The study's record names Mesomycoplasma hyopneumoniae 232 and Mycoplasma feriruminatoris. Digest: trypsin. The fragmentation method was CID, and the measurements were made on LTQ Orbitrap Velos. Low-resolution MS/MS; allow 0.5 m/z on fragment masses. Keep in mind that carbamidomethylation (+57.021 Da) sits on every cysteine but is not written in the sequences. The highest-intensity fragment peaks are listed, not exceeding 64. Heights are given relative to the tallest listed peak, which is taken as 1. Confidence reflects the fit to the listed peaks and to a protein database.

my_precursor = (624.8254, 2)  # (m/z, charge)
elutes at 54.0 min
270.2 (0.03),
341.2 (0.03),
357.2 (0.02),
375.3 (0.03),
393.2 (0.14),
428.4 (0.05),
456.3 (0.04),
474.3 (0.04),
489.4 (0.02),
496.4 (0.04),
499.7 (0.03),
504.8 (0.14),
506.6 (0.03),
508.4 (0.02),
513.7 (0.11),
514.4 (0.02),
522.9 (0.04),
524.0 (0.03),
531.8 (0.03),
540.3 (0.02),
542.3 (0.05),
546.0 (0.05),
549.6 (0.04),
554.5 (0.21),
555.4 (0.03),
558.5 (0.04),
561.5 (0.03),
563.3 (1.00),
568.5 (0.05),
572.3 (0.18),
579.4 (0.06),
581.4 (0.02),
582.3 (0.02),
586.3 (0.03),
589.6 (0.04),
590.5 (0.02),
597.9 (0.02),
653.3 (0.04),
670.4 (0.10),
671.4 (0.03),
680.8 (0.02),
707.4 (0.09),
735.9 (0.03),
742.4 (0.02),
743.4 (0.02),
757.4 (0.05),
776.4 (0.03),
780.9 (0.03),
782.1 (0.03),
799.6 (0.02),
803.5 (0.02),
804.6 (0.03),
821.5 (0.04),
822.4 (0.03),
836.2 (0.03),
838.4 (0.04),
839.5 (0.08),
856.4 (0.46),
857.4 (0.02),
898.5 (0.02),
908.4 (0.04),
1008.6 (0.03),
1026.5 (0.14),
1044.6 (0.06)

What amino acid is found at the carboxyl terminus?
Serine, symbol S.

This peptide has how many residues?
It contains 12 residues.

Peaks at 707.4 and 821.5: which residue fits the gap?
Spacing 114.1 -> asparagine (N), residue mass 114.0.

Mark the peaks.
393.2 [y4]; 579.4 [y6]; 707.4 [y7]; 821.5 [y8]; 908.4 [y9]; 341.2 [b3]; 428.4 [b4]; 542.3 [b5]; 670.4 [b6]; 757.4 [b7]; 856.4 [b8]; 1044.6 [b10]; 375.3 [y4-H2O]; 474.3 [y5-H2O]; 803.5 [y8-H2O]; 653.3 [b6-NH3]; 838.4 [b8-H2O]; 839.5 [b8-NH3]; 1026.5 [b10-H2O]; 514.4 [a5]; 671.4 [b6 iso1]; 857.4 [b8 iso1]

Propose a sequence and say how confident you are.
1) INLSNQSVSTVS | firm, 99%

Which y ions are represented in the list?
y4, y6, y7, y8 and y9.

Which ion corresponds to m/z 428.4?
m/z 428.4 is assigned as b4, that is, the first 4 residues (INLS), charge 1+.

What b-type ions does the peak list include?
b3, b4, b5, b6, b7, b8 and b10.